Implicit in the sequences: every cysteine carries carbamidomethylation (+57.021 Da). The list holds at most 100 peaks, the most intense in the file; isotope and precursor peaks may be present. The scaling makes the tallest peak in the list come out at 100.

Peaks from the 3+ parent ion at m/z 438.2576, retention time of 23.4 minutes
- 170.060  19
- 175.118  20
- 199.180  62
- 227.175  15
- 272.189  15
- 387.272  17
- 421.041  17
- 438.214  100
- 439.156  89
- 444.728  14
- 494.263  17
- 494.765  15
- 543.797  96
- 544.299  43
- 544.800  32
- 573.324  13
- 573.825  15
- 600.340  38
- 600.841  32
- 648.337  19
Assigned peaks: 175.118 y1+, 272.189 y4++, 444.728 y7++, 494.263 y8++, 543.797 y9++, 600.340 y10++, 227.175 b2+, 199.180 a2+, 494.765 y8++ 13C, 544.299 y9++ 13C, 544.800 y9++ 13C2, 600.841 y10++ 13C
Proposed peptide: ILVVDDDVRLR
How sure: 99%
Calculated mass: 1311.7510 Da
Error: -0.1 ppm
Explained intensity: 58%
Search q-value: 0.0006
Precursor neutral mass: 1311.751 Da

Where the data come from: Experimental condition: material: biological traces on historical clothing; extract: SDS-PAGE single band, trypsin digest. The protease used was trypsin. The instrument in this experiment was Orbitrap Astral.